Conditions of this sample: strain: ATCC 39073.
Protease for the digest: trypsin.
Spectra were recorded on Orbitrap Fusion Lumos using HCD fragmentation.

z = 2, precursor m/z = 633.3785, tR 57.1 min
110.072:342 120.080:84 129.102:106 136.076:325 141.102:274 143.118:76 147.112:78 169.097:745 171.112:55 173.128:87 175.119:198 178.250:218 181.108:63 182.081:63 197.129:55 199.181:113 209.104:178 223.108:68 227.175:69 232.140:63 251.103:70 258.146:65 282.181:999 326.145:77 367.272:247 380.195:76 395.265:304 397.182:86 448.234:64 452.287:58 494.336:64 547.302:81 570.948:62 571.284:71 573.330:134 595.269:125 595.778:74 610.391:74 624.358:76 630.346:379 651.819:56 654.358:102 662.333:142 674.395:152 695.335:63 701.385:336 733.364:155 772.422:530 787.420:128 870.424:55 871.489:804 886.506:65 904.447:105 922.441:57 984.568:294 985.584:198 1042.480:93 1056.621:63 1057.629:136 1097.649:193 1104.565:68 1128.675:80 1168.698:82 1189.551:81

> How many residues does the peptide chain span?
It has 13 residues.

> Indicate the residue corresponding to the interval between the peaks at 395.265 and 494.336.
The distance between the peaks is 99.071, which fits the residue mass of valine (V), 99.068.

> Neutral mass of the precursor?
Subtract 1.00728 from the m/z and multiply the result by 2: 1264.742 Da.

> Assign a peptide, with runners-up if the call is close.
PALIVAAGPSLEK
Assignment confidence: 99%
Other possibilities: nothing close

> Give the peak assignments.
- 282.18: b3
- 871.49: y9
- 169.10: b2
- 772.42: y8
- 630.35: y6
- 701.39: y7
- 395.27: b4
- 984.57: y10
- 141.10: a2
- 367.27: a4
- 1097.65: y11
- 573.33: y5
- 199.18: internal-LI-CO
- 129.10: y1-H2O
- 1168.70: y12
- 147.11: y1
- 143.12: internal-VA-CO
- 227.18: internal-LI
- 258.15: y2-H2O
- 494.34: b5
- 171.11: internal-VA

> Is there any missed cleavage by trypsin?
No, none.

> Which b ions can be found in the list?
b2, b3, b4 and b5.

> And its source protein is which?
DUF115 domain-containing protein (Moth_0762, Q2RKF9), residues 233 to 245.